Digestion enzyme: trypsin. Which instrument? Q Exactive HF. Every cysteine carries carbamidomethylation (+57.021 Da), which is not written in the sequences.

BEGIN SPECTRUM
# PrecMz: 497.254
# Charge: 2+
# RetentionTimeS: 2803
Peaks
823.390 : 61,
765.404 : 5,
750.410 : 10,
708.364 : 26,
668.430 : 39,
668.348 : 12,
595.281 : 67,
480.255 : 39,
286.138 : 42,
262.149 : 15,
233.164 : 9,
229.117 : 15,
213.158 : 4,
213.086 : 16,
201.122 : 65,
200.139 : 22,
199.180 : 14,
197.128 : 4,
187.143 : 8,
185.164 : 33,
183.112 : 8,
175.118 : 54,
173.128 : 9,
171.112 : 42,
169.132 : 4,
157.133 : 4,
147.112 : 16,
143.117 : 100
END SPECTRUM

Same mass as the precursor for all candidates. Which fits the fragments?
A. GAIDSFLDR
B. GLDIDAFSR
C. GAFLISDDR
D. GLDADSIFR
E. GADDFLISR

B
For the b and y ions, the match counts are 1 for A, 8 for B, 1 for C, 5 for D and 3 for E.

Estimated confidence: almost certain
Ion assignments: 175.118 -> y1 +R, 262.149 -> y2 +S, 480.255 -> y4 +AF, 595.281 -> y5 +D, 708.364 -> y6 +I, 823.390 -> y7 +D, 171.112 -> b2 +GL, 286.138 -> b3 +D, 143.117 -> a2, 201.122 -> internal LD-CO, 229.117 -> internal LD